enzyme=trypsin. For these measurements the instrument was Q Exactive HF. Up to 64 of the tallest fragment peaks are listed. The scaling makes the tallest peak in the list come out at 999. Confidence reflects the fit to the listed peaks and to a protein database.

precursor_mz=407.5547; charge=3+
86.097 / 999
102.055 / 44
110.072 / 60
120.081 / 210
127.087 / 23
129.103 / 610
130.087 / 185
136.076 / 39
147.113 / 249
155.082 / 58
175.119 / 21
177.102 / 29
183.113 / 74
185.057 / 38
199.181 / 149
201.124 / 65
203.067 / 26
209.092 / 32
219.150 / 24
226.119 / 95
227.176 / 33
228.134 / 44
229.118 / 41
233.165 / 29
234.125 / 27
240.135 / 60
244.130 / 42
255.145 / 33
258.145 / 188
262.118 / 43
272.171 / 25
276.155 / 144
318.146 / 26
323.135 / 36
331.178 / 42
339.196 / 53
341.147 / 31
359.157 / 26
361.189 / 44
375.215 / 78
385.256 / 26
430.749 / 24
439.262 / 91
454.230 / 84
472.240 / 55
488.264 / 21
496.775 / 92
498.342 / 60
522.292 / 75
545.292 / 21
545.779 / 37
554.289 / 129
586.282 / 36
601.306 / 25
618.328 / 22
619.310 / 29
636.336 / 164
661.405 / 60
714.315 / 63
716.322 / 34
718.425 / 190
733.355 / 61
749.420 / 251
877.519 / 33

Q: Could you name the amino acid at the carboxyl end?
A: The residue is lysine (K).

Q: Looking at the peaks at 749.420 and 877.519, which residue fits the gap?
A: The gap equals 128.099 and corresponds to lysine (K), which has a residue mass of 128.095.

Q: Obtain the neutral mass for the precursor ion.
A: 1219.642 Da, where the mass equals 3 times (m/z − 1.00728).

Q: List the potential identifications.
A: LDDKLNFVEK [0.99]

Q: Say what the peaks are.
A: y1 (147.113), y2 (276.155), y4 (522.292), y5 (636.336), y6 (749.420), y6²⁺ (375.215), y7 (877.519), y7²⁺ (439.262), y8²⁺ (496.775), y9²⁺ (554.289), b2 (229.118), b4 (472.240), y1-H2O (129.103), y1-NH3 (130.087), y2-H2O (258.145), y5-H2O (618.328), y5-NH3 (619.310), y7-NH3²⁺ (430.749), y8-NH3²⁺ (488.264), y9-NH3²⁺ (545.779), b4-H2O (454.230), a2 (201.124), internal LN (228.134), internal NF-CO (234.125), internal DK (244.130), internal NF (262.118), internal DDK (359.157), internal NFV (361.189), imm. L/I (86.097), imm. E (102.055), imm. F (120.081)

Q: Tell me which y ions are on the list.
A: y1, y2, y4, y5, y6, y7, y8 and y9.